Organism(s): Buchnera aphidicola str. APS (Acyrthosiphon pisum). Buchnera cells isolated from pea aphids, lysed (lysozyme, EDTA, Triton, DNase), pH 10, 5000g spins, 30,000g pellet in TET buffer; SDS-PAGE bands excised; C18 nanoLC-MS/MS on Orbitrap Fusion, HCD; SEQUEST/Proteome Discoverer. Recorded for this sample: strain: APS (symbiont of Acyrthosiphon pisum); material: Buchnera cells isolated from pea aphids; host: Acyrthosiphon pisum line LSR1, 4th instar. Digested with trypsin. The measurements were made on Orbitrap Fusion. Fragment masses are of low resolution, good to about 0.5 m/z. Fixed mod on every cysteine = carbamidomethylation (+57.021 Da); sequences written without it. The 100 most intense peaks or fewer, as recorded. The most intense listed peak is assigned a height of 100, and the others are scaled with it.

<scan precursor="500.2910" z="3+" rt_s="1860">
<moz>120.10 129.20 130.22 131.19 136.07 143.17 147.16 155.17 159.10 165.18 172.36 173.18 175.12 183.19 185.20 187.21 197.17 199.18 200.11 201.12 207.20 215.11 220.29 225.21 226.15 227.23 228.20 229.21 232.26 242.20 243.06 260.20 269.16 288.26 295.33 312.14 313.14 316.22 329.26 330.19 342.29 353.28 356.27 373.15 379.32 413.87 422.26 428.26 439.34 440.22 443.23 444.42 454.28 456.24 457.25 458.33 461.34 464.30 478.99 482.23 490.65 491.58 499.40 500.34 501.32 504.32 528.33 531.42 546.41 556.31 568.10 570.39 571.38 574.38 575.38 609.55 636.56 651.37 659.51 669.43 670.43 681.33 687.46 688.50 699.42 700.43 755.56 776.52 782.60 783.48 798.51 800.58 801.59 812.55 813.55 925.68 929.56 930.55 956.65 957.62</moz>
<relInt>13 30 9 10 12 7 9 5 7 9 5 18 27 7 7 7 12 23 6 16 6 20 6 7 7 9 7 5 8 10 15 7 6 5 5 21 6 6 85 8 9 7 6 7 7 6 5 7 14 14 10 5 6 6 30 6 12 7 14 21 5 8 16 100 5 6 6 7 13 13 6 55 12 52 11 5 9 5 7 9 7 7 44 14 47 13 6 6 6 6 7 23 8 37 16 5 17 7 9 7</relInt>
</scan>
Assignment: KSSASIILELQPGR
Est. probability: 0.99
Close rivals: -
Chemical formula: C65H115N19O21
Intensity explained: 46%
Cleavages seen: 9 of 13
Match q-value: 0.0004
Assigned peaks: 165.18 y(3)(2+), 175.12 y(1), 199.18 b(2)-NH3, 232.26 y(2), 329.26 y(3), 356.27 b(4)-H2O, 439.34 y(4)-H2O, 457.25 y(4), 458.33 y(4) isotope, 461.34 b(5), 546.41 a(6), 570.39 y(5), 571.38 y(5) isotope, 574.38 b(6), 575.38 b(6) isotope, 669.43 b(7)-H2O, 687.46 b(7), 688.50 b(7) isotope, 699.42 y(6), 700.43 y(6) isotope, 783.48 b(8)-NH3, 800.58 b(8), 801.59 b(8) isotope, 812.55 y(7), 813.55 y(7) isotope, 925.68 y(8), 929.56 b(9), 930.55 b(9) isotope